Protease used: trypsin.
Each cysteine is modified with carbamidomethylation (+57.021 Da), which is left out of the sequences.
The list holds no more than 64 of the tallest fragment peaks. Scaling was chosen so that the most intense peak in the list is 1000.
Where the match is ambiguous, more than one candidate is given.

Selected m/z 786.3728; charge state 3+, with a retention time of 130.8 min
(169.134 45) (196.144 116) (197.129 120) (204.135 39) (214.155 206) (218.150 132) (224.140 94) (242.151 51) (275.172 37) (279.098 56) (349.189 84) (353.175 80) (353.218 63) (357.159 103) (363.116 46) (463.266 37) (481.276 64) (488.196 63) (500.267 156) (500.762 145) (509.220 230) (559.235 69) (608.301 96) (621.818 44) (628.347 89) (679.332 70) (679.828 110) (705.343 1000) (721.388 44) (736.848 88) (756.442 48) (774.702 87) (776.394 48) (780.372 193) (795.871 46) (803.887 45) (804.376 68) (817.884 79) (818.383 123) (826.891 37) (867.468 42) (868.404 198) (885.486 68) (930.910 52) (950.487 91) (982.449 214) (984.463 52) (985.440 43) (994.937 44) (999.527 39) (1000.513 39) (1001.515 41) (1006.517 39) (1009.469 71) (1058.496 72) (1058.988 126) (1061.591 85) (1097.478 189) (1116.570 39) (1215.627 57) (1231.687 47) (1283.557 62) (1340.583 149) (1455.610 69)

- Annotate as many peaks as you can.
  218.15 y_2 | 349.19 y_3 | 509.22 y_4 | 705.34 y_6 | 353.18 y_6(2+) | 868.40 y_7 | 982.45 y_8 | 1097.48 y_9 | 1283.56 y_10 | 1340.58 y_11 | 1455.61 y_12 | 1058.50 y_17(2+) | 242.15 b_2 | 826.89 b_13(2+) | 985.44 y_16-18(2+) | 224.14 b_2-18 | 353.22 b_3-17 | 481.28 b_4-17 | 628.35 b_5-17 | 756.44 b_6-17 | 885.49 b_7-17 | 999.53 b_8-18 | 1000.51 b_8-17 | 500.27 b_8-18(2+) | 500.76 b_8-17(2+) | 621.82 b_10-18(2+) | 679.33 b_11-18(2+) | 679.83 b_11-17(2+) | 736.85 b_12-17(2+) | 817.88 b_13-18(2+) | 818.38 b_13-17(2+) | 214.16 a_2 | 780.37 precursor-18(3+) | 169.13 int PV-28 | 197.13 int PV | 357.16 int PVC | 363.12 int CMA | 559.24 int PVCMA | 1001.52 b_8-17+i

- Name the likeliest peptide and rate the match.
  1. QLKQFKEN(+0.98)GWDNYPVCMAK (fairly high, 95%)

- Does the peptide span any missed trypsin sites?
  It contains 2, located after K3 and K6.